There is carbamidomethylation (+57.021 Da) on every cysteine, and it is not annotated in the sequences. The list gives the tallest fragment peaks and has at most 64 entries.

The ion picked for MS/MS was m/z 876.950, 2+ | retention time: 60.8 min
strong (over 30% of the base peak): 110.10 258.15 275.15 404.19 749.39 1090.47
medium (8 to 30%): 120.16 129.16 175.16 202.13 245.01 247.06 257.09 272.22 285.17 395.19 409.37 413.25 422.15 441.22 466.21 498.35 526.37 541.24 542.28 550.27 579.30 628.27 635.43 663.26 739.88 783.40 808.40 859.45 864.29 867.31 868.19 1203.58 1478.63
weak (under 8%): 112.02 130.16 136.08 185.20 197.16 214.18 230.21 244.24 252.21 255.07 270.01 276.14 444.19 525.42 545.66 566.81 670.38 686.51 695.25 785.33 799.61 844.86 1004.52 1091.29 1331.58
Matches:
1. HHFQLPEDGIIGHPR, confident, 99%
Monoisotopic mass: 1751.8856 Da
Backbone bonds with an ion: 12 of 14
Protein's organism: Salmonella phage
Order not fixed by the main ion series: P6-E7, G9-I10
Labelled peaks: {"175.16": "y1", "272.22": "y2", "409.37": "y3", "466.21": "y4", "579.30": "y5", "749.39": "y7", "864.29": "y8", "1090.47": "y10", "545.66": "y10 2+", "1203.58": "y11", "1331.58": "y12", "1478.63": "y13", "739.88": "y13 2+", "808.40": "y14 2+", "275.15": "b2", "422.15": "b3", "550.27": "b4", "663.26": "b5", "1004.52": "b8", "255.07": "y2-NH3", "257.09": "b2-H2O", "404.19": "b3-H2O", "247.06": "a2", "635.43": "a5 or b11-H2O 2+", "868.19": "prec-H2O 2+", "120.16": "imm F", "1091.29": "y10 13C"}

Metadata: Sample source (organism): Salmonella phage SPN3US. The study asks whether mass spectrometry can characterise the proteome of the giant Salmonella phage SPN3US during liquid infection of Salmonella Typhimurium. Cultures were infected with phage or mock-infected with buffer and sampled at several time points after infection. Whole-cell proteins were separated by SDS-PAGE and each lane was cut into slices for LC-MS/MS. Sample conditions: material: cells; medium: M9CA medium with glucose. Digestion: trypsin. Mass spectrometer: Orbitrap Fusion Lumos. Low-resolution MS/MS; allow 0.5 m/z on fragment masses.